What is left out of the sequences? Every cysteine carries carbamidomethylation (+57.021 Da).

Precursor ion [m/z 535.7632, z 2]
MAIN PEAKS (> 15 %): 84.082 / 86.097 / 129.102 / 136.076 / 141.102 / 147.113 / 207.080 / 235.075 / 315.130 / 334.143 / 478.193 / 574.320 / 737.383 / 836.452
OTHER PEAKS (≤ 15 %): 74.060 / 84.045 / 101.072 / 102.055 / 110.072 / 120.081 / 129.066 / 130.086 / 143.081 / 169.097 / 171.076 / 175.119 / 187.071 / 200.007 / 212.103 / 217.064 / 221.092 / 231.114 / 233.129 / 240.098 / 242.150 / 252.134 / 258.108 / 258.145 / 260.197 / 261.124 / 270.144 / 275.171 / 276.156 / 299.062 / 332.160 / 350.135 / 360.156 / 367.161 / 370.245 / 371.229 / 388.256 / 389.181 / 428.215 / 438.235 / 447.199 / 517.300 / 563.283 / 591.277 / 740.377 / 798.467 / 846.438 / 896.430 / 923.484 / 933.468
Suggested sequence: M(+15.99)SVYGEQLK
Chance of being right: 0.99
Mods: oxidation on M1
Formula: C46H75N11O16S
Monoisotopic mass: 1069.5114 Da
Precursor mass error: +0.4 ppm
Matched intensity: 75%
Cleavages seen: 8 of 8
Source protein: Small ribosomal subunit protein uS4 (rpsD, A0A0B7GZT0)
Residues: 47-55
Annotated peaks:
- imm E-H2O, 84.045
- imm K-NH3, 84.082
- imm L/I, 86.097
- imm Q, 101.072
- imm E, 102.055
- y1-H2O+, 129.102
- y1-NH3+, 130.086
- imm Y, 136.076
- y1+, 147.113
- b2-CH4SO+, 171.076
- GE internal, 187.071
- a2+, 207.080
- b2-H2O+, 217.064
- YG internal, 221.092
- b2+, 235.075
- EQ-H2O internal, 240.098
- QL internal, 242.150
- EQ internal, 258.108
- y2+, 260.197
- b3-CH4SO+, 270.144
- GEQ internal, 315.130
- b3+, 334.143
- YGE internal, 350.135
- y3-H2O+, 370.245
- y3-NH3+, 371.229
- y3+, 388.256
- GEQL internal, 428.215
- YGEQ internal, 478.193
- y4+, 517.300
- y5+, 574.320
- y6+, 737.383
- y7+, 836.452
- y8+, 923.484

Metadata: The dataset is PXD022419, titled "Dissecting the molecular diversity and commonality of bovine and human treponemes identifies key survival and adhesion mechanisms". Recorded for this sample: organism: Treponema phagedenis; material: cell pellet. Protein cleavage by trypsin. Acquisition was done on Q Exactive.